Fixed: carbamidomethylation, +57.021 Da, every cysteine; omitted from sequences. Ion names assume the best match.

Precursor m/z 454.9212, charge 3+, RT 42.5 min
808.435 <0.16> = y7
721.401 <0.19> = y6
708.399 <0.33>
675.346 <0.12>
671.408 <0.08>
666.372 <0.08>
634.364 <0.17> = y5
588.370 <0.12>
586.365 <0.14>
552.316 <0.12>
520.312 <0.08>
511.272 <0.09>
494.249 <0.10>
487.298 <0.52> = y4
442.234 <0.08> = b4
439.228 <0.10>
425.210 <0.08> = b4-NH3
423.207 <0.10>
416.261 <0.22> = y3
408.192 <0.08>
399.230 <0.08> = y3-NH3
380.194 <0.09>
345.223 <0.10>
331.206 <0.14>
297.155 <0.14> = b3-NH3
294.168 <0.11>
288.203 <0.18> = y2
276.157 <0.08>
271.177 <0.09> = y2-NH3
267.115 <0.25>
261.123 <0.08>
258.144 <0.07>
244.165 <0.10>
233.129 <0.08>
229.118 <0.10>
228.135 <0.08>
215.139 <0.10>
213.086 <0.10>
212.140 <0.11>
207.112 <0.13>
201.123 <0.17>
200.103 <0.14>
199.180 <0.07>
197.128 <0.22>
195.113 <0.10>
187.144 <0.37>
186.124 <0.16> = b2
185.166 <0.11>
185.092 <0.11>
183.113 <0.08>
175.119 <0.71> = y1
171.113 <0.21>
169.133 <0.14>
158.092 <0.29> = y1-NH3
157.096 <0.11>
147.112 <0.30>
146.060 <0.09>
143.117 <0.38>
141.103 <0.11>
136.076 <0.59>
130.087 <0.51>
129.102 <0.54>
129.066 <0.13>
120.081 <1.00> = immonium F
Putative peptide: KGQQLSSFAQLR, 99%
Modified residues: none
Formula: C59H99N19O18
Explained intensity: 34%
Bonds covered: 9 of 11
Protein: Formate dehydrogenase-O, major subunit (fdoG, B4F0S4)
Protein positions: 715-726
Species: Proteus mirabilis

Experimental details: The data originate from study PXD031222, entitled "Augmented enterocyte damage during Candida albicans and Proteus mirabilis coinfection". The study covers Candida albicans and Proteus mirabilis HI4320. Experimental condition: strain: HI4320; medium: KBM cell culture medium; treatment: none (unconditioned medium); time: 5 h. The proteins were cleaved with trypsin. The instrument in this experiment was Q Exactive HF.